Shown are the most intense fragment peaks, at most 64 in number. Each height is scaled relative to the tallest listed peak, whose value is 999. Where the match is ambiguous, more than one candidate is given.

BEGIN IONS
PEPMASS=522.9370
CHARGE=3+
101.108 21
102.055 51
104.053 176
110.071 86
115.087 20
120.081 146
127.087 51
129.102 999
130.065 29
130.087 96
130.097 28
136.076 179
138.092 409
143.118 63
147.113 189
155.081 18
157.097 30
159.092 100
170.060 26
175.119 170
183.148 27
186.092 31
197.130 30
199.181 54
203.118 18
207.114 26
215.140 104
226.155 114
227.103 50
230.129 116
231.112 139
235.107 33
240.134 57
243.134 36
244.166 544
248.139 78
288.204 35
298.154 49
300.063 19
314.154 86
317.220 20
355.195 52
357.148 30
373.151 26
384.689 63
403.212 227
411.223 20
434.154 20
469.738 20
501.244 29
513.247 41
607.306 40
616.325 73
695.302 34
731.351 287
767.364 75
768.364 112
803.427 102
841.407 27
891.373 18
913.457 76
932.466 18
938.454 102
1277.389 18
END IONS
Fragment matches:
147.113  y1 +K
244.166  y2 +P
607.306  y5 +AYE
841.407  y7 +SF
938.454  y8 +P
469.738  y8^2+
501.244  b4
129.102  y1-H2O
130.087  y1-NH3
226.155  y2-H2O
355.195  y3-H2O
298.154  b2-NH3
101.108  a1
373.151  int WGE
695.302  int PSFAYE
102.055  Imm-E
120.081  Imm-F
136.076  Imm-Y
159.092  Imm-W
Peptide candidates: {"KWGEKPSFAYEPK": 0.99}
Formula: C75H107N17O20; Monoisotopic mass: 1565.7878 Da; Precursor mass error: +0.9 ppm; Share of listed intensity explained: 46%; Bond coverage: 6 of 12; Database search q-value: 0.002; From protein: Serine--tRNA ligase (serS, P37464); Species: Bacillus subtilis

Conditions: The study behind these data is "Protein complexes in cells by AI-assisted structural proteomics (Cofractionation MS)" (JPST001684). organism=Bacillus subtilis subsp. subtilis str. 168. Conditions of this sample: strain: 168. Digestion of the proteins employed trypsin. The peptides were measured on Q Exactive.